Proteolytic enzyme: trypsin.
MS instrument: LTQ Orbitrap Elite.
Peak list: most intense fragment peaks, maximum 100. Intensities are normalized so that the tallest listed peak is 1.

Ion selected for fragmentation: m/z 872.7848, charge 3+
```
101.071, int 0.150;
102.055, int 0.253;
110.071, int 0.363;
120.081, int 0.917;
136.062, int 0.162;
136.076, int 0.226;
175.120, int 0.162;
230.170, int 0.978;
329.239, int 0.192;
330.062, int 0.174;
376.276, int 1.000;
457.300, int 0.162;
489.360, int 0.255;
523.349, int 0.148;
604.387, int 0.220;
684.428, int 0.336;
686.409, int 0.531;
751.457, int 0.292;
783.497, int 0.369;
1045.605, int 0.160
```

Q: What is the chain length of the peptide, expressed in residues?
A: Peptide length = 18 residues.

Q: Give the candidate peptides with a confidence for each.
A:
1. (tmt)-VQLNVFDEQGDEDFFDLK(tmt) | 0.99

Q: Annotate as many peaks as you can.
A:
| m/z | ion |
|---|---|
| 376.276 | y1 |
| 230.170 | intact tag |
| 120.081 | imm. F |
| 783.497 | b5 |
| 684.428 | b4 |
| 751.457 | y4 |
| 489.360 | y2 |
| 102.055 | imm. E |
| 604.387 | y3 |
| 329.239 | b1 |
| 457.300 | b2 |
| 1045.605 | b7 |
| 101.071 | imm. Q |

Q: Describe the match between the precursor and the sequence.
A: The theoretical value, m/z 872.7793, yields a relative error of +6.3 ppm.

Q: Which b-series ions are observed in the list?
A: b1, b2, b4, b5 and b7.